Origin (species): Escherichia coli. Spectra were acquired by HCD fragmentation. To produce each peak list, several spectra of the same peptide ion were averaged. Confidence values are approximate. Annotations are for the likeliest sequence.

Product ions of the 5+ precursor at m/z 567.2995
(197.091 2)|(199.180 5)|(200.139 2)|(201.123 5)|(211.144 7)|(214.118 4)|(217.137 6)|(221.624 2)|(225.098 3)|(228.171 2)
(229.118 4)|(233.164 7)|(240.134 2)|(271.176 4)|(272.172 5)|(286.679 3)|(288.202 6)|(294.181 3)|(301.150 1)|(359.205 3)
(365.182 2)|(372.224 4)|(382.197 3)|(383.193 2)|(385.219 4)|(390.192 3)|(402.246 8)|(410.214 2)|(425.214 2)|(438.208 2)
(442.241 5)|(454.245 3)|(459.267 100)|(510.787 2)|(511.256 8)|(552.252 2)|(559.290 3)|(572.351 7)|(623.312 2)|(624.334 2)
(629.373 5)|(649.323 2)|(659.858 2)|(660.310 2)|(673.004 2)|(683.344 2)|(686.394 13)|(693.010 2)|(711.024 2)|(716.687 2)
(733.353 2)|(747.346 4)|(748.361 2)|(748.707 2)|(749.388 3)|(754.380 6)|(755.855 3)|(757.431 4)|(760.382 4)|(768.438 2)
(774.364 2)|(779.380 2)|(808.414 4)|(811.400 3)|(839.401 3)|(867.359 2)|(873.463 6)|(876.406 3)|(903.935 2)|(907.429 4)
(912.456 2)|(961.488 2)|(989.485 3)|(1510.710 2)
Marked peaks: 288.202 (y2); 402.246 (y3); 459.267 (y4); 572.351 (y5); 286.679 (y5^2+); 629.373 (y6); 686.394 (y7); 757.431 (y8); 214.118 (b2); 301.150 (b3); 438.208 (b4); 552.252 (b5); 867.359 (b8); 747.346 (b13^2+); 811.400 (b14^2+); 754.380 (b21^3+); 271.176 (y2-17); 385.219 (y3-17); 442.241 (y4-17); 221.624 (y4-17^2+); 197.091 (b2-17); 410.214 (a4); 211.144 (internal-PI); 225.098 (internal-SH)
Peptide call: VNSHNGEELRGYHKPIMLAGGIGNIR 99%
Modifications: none; Formula: C122H198N40O36S; Monoisotopic mass: 2831.4613 Da; Explained intensity: 57%; Protein match: Phosphoribosylformylglycinamidine synthase (purL, P15254); Protein positions: 396-421; Residues whose order the peaks leave open: V1-N2, G6-E8, L9-H13, P15-L18, I25-R26